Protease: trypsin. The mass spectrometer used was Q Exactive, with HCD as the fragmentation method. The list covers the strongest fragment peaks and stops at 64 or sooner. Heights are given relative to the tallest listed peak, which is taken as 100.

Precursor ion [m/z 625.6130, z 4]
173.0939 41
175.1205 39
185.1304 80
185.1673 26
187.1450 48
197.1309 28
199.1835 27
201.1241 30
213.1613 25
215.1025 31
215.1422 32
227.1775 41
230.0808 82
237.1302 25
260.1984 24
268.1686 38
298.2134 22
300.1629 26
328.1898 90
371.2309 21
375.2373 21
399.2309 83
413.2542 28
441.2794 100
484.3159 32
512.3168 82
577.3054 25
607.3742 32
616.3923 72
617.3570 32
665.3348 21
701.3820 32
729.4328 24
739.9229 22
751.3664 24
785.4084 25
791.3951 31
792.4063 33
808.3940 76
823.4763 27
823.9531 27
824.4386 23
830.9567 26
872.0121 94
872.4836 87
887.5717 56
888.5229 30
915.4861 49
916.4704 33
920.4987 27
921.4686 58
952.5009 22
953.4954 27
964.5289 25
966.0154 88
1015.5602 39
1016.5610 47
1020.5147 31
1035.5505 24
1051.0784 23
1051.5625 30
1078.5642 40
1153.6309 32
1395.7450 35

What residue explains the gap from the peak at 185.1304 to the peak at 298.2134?
Peak-to-peak difference 113.0830; matches leucine or isoleucine (L/I), residue mass 113.0841.

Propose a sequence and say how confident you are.
1. ALLTAVTSPHIEIHEGTILQTVR (very strong)

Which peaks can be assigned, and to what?
m/z 175.1205: y1
m/z 185.1304: b2
m/z 298.2134: b3
m/z 375.2373: y3
m/z 617.3570: b12++
m/z 915.4861: y16++
m/z 966.0154: y17++
m/z 1015.5602: y18++
m/z 1016.5610: y9
m/z 1051.0784: y19++
m/z 1153.6309: y10
m/z 1395.7450: y12